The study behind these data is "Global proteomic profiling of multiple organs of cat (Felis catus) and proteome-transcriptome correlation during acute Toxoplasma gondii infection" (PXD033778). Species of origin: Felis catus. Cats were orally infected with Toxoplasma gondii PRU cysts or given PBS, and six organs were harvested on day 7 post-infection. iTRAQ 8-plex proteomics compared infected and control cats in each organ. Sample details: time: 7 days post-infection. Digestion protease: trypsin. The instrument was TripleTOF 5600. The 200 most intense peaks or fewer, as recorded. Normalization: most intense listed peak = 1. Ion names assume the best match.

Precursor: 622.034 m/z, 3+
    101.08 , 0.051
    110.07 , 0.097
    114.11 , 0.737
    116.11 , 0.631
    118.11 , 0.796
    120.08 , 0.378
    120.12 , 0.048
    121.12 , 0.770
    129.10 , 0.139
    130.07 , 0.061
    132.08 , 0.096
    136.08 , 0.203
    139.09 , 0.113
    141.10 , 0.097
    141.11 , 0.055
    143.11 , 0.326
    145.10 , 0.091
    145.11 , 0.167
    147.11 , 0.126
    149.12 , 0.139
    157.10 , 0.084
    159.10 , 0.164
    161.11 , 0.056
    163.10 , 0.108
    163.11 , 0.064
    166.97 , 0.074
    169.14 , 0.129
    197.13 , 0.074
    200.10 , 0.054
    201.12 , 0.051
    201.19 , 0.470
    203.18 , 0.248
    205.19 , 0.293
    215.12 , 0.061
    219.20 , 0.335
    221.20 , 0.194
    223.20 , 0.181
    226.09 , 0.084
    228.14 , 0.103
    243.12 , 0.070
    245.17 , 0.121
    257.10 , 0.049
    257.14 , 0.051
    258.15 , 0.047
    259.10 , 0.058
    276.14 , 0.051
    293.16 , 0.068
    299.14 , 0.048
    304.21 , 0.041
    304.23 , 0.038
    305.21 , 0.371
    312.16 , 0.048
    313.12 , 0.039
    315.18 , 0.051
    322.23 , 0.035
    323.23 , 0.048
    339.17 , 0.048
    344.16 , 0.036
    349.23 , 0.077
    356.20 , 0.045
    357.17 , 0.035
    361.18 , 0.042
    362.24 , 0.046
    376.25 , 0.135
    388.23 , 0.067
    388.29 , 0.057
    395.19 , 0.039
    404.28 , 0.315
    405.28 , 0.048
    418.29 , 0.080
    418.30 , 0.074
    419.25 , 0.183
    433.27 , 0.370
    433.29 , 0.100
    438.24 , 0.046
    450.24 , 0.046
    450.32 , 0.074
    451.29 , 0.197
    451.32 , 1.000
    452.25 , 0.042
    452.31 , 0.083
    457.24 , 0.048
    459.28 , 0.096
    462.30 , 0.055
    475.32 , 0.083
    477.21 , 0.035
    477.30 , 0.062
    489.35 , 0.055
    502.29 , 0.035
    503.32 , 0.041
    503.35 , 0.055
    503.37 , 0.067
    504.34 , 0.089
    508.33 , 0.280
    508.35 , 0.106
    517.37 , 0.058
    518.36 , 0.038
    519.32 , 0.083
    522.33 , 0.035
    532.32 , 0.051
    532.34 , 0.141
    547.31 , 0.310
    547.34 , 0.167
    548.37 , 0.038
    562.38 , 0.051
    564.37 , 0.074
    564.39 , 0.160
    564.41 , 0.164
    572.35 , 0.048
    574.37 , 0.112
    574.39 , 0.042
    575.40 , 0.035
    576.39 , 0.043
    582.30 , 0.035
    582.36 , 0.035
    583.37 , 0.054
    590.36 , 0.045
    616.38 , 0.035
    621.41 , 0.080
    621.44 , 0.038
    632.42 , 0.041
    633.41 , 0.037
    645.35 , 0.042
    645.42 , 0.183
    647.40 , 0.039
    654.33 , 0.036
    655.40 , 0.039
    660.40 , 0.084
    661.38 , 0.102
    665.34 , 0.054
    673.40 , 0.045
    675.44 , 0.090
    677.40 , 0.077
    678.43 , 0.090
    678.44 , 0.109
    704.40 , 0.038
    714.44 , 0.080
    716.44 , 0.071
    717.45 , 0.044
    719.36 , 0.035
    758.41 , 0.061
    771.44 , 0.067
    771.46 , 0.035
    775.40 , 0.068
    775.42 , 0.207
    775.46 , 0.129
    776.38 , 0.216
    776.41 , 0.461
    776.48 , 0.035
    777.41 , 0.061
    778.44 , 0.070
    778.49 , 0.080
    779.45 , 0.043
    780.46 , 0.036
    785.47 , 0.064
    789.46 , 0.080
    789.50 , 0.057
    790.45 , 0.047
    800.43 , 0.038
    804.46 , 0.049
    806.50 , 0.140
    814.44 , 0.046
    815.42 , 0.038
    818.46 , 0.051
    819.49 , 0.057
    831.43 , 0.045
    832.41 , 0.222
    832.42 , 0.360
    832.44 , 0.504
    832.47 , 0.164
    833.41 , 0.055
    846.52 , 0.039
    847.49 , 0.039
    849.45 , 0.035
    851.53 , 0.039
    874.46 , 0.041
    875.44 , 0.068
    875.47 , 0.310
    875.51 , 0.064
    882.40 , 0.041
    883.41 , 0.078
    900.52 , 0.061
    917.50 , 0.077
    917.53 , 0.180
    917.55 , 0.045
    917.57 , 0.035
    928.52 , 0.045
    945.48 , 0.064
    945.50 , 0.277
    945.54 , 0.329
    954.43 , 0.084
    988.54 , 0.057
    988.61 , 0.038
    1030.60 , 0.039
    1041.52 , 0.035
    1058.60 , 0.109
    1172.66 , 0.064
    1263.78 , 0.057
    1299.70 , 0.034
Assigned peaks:
ion	m/z
y1	451.32
y2	564.41
y4	806.50
b1	433.27
b2	547.31
b3	660.40
b4	775.42
b5	832.44
b6	945.54
b7	1058.60
b8	1172.66
y3-17	675.44
y6-17^2	508.33
b4-17	758.41
b5-18	814.44
b5-17	815.42
a2	519.32
a5	804.46
p-17^3	616.38
whole tag	305.21
tag reporter	114.11
tag reporter	116.11
tag reporter	118.11
Best match: (+304.21)-QNLDGLLNQLK(+304.21)
Est. probability: 99%
Theoretical neutral mass: 1863.1039 Da | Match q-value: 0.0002 | Precursor neutral mass: 1863.080 Da